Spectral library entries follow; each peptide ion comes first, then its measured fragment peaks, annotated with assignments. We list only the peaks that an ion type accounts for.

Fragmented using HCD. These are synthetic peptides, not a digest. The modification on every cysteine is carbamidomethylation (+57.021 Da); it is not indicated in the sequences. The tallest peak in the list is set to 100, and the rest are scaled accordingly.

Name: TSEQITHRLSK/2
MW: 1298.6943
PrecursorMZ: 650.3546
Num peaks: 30
110.072 3 immonium H
129.102 6 y1-H2O
171.077 4 b2-H2O
234.145 14 y2
300.118 8 b3-H2O
318.131 5 b3
446.188 20 b4
482.788 4 y8-H2O^2
483.278 6 y8-NH3^2
491.794 24 y8^2
503.331 14 y4
533.787 9 b9^2
541.256 5 b5-H2O
547.312 8 y9-H2O^2
556.314 24 y9^2
559.273 10 b5
568.291 8 b10-H2O^2
577.308 26 b10^2
599.835 16 y10^2
640.392 18 y5
641.353 100 p-H2O^2
641.850 100 p-NH3^2
660.319 6 b6
723.424 5 y6-H2O
741.436 52 y6
854.527 19 y7
953.485 7 b8
982.575 7 y8
1066.561 11 b9
1111.631 7 y9
ID confidence: firm

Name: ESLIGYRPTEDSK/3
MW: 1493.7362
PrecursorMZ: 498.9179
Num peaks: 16
199.071 2 b2-H2O
217.081 1 b2
234.144 6 y2
312.154 4 b3-H2O
330.165 1 b3
377.192 1 GYR internal
389.199 3 y10^3
416.710 2 y7^2
425.238 4 b4-H2O
426.894 1 y11^3
482.261 1 b5-H2O
526.752 100 y9^2
583.294 22 y10^2
639.836 7 y11^2
676.314 1 y6
683.352 2 y12^2
ID confidence: firm

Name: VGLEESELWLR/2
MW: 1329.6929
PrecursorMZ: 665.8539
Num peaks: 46
102.055 3 immonium E
129.102 5 a2
143.118 16 GL-CO internal
157.097 16 b2
159.092 2 immonium W
171.113 17 GL internal
175.119 29 y1
215.139 15 LE-CO internal
217.082 3 ES internal
231.098 18 EE-CO internal
241.083 3 EE-H2O internal
242.186 2 a3
243.134 18 LE internal
259.092 10 EE internal
270.181 21 b3
271.180 4 y2-NH3
288.203 24 y2
300.155 13 GLE internal
328.113 4 EES-H2O internal
330.165 2 SEL internal
346.124 4 EES internal
371.228 7 a4
372.179 4 LEE internal
381.216 4 b4-H2O
399.223 8 b4
429.200 6 GLEE internal
457.258 4 y3-NH3
458.228 5 y7-NH3^2
474.283 35 y3
500.273 3 a5
510.255 2 b5-H2O
522.263 3 y8-H2O^2
528.267 2 b5
587.367 32 y4
656.848 3 p-H2O^2
698.404 3 y5-H2O
716.410 24 y5
785.431 3 y6-H2O
803.441 86 y6
914.473 15 y7-H2O
932.484 100 y7
1025.502 3 b9-H2O
1061.527 86 y8
1174.614 11 y9
1213.619 3 y10-H2O
1231.633 45 y10
ID confidence: firm

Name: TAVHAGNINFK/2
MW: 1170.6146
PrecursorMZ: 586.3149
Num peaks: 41
110.072 11 immonium H
120.081 7 immonium F
129.103 6 y1-H2O
130.087 3 y1-NH3
145.097 5 a2
147.113 9 y1
173.092 20 b2
209.104 3 HA internal
209.139 2 VH-CO internal
237.135 6 VH internal
272.160 5 b3
276.170 2 y2-H2O
294.181 11 y2
308.172 2 AVH internal
381.226 8 a4
391.201 3 y3-NH3
408.226 7 y3
409.220 21 b4
439.728 4 b9^2
442.225 3 y8-NH3^2
450.738 100 y8^2
452.262 4 a5
462.249 1 b5-H2O
480.257 16 b5
491.763 1 y9-NH3^2
500.273 40 y9^2
513.264 1 b10^2
521.309 2 y4
535.792 8 y10^2
537.281 2 b6
577.311 10 p-H2O^2
577.807 14 p-NH3^2
635.354 2 y5
651.322 5 b7
692.374 28 y6
763.411 45 y7
878.450 11 b9
883.444 2 y8-NH3
900.470 27 y8
999.535 4 y9
1025.521 6 b10
ID confidence: firm